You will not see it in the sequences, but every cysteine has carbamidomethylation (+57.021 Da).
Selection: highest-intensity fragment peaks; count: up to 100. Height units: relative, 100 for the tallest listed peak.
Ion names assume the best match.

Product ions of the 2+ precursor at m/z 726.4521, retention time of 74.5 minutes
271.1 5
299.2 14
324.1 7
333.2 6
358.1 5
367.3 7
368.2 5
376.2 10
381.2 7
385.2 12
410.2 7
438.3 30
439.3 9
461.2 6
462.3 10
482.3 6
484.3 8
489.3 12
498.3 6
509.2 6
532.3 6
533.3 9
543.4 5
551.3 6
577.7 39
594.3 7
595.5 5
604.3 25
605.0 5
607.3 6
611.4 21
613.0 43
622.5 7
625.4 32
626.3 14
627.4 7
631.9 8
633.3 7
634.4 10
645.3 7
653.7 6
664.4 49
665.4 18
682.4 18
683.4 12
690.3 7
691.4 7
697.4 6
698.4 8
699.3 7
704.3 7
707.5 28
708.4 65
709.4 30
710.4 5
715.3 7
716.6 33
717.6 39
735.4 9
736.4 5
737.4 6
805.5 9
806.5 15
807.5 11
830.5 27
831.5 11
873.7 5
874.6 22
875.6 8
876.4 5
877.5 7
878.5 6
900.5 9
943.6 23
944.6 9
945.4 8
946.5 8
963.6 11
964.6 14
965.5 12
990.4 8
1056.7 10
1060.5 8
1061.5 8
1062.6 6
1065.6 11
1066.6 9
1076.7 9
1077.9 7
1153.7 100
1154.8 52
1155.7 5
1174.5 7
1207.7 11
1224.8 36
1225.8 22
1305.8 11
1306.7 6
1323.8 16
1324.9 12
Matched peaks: {"y4": 376.2, "y5": 489.3, "y7": 716.6, "y8": 830.5, "y9": 943.6, "y10": 1056.7, "y11": 1153.7, "y11^2": 577.7, "y12": 1224.8, "y12^2": 613.0, "y13": 1323.8, "b3": 299.2, "b6": 622.5, "b9": 963.6, "b10": 1076.7, "b13": 1305.8, "precursor-H2O^2": 717.6, "y8 M+1": 831.5, "y9 M+1": 944.6, "b10 M+1": 1077.9, "y11 M+1": 1154.8, "y12 M+1": 1225.8, "y13 M+1": 1324.9}
Likeliest peptide: KVAPIINQVIGTAK
Chance of being right: 0.99
Modifications: none | Formula: C66H118N18O18 | Calculated mass: 1450.8871 Da | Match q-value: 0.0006

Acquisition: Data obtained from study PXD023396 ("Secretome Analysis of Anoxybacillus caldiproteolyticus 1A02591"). Organism(s): Thermaerobacillus caldiproteolyticus. The sample: strain: 1A02591; material: culture supernatant (secretome); medium: casein medium (0.3% casein, 0.2% yeast extract, artificial seawater, pH 7.5); time: 12 h growth at 55°C; extract: TCA/acetone precipitated proteins, trypsin digest; genome: JAEILW000000000. Proteolysis was carried out with trypsin. Setup: LTQ Orbitrap Elite, CID. Fragment tolerance: 0.5 m/z.